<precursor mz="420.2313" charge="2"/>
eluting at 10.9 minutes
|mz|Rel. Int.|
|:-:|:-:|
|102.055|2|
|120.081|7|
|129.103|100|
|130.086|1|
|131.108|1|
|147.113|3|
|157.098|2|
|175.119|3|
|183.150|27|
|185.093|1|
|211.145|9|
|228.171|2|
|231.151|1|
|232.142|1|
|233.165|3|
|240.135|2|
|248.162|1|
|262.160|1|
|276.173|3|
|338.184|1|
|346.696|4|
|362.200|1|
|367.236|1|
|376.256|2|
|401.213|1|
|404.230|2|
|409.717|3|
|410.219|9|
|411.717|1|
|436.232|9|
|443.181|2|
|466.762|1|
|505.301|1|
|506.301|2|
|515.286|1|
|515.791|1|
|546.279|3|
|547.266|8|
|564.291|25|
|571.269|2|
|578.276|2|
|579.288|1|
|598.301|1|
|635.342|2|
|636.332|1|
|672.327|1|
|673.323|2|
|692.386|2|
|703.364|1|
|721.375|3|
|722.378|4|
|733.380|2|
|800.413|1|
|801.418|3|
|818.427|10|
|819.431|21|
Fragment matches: y1 = 175.12, y2 = 232.14, y4 = 436.23, y5 = 564.29, y6 = 692.39, y6 2+ = 346.70, b2 = 276.17, b3 = 404.23, y5-NH3 = 547.27, y6-NH3 2+ = 338.18, p-NH3 2+ = 411.72, immonium F = 120.08
Possible sequences:
1. FKQGFGR [0.98]
Modifications: none; Molecular formula: C39H58N12O9; Calculated mass: 838.4450 Da; Bonds covered: 5 of 6; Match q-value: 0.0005

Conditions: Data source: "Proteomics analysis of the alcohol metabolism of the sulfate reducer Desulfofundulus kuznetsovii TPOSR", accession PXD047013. In terms of species, the sample is from Desulfofundulus sp. TPOSR. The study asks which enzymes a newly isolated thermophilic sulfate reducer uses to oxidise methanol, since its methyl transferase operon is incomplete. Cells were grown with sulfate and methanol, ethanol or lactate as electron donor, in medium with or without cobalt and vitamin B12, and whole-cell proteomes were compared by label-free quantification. Conditions of this sample: strain: TPOSR (DSM 110707); genome: GCF_011393055.1; material: cells; treatment: lactate (20 mM) as electron donor; time: mid-exponential phase. Proteins were digested with trypsin. Spectra were recorded on Orbitrap Exploris 480 using HCD fragmentation.